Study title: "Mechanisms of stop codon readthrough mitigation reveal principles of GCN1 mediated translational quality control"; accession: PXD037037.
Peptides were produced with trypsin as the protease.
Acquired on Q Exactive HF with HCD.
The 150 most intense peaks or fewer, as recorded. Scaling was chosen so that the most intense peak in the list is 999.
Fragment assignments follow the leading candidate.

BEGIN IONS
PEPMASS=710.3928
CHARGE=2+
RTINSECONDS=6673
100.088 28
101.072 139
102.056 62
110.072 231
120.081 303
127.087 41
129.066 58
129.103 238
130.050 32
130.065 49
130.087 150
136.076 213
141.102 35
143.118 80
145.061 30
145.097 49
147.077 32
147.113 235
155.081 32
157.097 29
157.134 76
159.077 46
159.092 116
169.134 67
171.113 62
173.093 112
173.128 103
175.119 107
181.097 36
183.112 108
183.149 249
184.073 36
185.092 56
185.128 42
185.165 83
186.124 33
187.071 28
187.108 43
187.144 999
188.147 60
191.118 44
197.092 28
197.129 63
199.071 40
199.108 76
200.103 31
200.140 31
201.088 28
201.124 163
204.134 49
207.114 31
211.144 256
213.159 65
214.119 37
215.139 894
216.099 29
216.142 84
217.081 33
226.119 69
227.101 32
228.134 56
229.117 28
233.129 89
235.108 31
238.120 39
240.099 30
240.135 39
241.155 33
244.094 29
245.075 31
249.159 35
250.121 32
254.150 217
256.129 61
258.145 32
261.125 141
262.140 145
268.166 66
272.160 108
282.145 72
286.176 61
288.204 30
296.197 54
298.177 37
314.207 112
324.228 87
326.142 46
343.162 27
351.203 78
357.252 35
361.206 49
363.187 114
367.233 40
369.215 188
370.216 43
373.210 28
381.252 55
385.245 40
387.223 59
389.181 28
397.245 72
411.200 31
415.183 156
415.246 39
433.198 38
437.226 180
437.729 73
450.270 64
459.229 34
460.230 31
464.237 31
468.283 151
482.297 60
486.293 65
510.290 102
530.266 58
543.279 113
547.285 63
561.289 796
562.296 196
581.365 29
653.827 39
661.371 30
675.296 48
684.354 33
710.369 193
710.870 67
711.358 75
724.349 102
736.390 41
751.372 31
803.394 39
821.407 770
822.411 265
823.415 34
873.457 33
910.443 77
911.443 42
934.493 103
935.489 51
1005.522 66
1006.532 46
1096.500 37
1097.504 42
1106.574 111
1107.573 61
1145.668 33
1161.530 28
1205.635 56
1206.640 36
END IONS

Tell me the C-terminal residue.
K = lysine.

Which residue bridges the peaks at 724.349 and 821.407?
They sit 97.058 apart, and that matches proline (P) (residue mass 97.053).

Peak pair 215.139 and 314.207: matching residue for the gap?
The spacing comes out at 99.068. That corresponds to valine (V), residue mass 99.068.

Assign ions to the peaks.
147.113: y_1 +K
262.140: y_2 +D
363.187: y_3 +T
464.237: y_4 +T
561.289: y_5 +P
724.349: y_6 +Y
821.407: y_7 +P
934.493: y_8 +I
1005.522: y_9 +A
1106.574: y_10 +T
1205.635: y_11 +V
215.139: b_2 +TL
314.207: b_3 +V
486.293: b_5 +TA
129.103: y_1-H2O
130.087: y_1-NH3
543.279: y_5-H2O
803.394: y_7-H2O
459.229: y_8-NH3^2
197.129: b_2-H2O
296.197: b_3-H2O
397.245: b_4-H2O
468.283: b_5-H2O
581.365: b_6-H2O
187.144: a_2
145.097: internal-TA-CO
155.081: internal-TA-H2O
157.134: internal-AI-CO
171.113: internal-PT-CO
173.093: internal-TA
173.128: internal-VT-CO
181.097: internal-PT-H2O
183.112: internal-VT-H2O
183.149: internal-IP-CO
185.128: internal-AI
185.165: internal-LV-CO
199.071: internal-TD-H2O
199.108: internal-PT
201.124: internal-VT
211.144: internal-IP
213.159: internal-LV
217.081: internal-TD
233.129: internal-PY-CO
254.150: internal-VTA-H2O
261.125: internal-PY
268.166: internal-TAI-H2O
272.160: internal-VTA
286.176: internal-TAI
385.245: internal-LVTA
415.183: internal-PTTD
675.296: internal-PYPTTD
136.076: immonium Y
188.147: a_2+i
216.142: b_2+i
562.296: y_5+i
822.411: y_7+i
823.415: y_7+2i
935.489: y_8+i
1006.532: y_9+i
1107.573: y_10+i
1206.640: y_11+i

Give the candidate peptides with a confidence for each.
TLVTAIPYPTTDK
Reliability: confident
Other candidates: nothing close

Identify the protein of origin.
VWFA domain-containing protein (CELE_T19D12.1, Q22579, Caenorhabditis elegans), residues 1062 to 1074 (other genes whose proteins hold it: 1).

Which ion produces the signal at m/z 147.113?
m/z 147.113 represents y_1, namely the last residue (K), charge 1+.

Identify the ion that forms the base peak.
m/z 187.144 represents a_2, namely the first 2 residues (TL), charge 1+, minus CO.

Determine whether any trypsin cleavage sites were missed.
None.